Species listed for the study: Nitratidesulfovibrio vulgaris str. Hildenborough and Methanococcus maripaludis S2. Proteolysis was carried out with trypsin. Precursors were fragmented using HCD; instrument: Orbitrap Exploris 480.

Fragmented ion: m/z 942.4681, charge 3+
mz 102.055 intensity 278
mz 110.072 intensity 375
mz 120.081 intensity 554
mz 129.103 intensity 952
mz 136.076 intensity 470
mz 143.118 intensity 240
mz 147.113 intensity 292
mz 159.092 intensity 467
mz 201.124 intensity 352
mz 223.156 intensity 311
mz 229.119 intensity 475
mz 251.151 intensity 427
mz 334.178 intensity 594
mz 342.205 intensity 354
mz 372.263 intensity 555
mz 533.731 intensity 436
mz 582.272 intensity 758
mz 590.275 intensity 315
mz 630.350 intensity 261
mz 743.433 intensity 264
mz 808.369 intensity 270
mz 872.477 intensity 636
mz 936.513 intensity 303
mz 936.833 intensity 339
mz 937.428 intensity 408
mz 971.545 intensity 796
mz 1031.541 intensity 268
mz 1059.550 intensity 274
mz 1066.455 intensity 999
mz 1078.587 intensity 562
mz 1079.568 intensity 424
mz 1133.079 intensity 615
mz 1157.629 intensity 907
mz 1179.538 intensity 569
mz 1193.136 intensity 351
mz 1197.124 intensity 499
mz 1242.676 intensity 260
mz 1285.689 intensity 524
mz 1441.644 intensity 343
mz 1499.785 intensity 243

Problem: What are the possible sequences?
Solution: HLMEAPEEELFDVQWVEIEEPKK
Chance of being right: 99%

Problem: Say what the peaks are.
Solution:
* 147.113 = y1
* 372.263 = y3
* 630.350 = y5
* 743.433 = y6
* 872.477 = y7
* 971.545 = y8
* 1157.629 = y9
* 1285.689 = y10
* 1499.785 = y12
* 251.151 = b2
* 582.272 = b5
* 808.369 = b7
* 1066.455 = b9
* 533.731 = b9^2+
* 1179.538 = b10
* 590.275 = b10^2+
* 1441.644 = b12
* 129.103 = y1-H2O
* 223.156 = a2
* 201.124 = int VE-CO
* 229.119 = int VE
* 342.205 = int VEI
* 102.055 = Imm-E
* 110.072 = Imm-H
* 120.081 = Imm-F
* 159.092 = Imm-W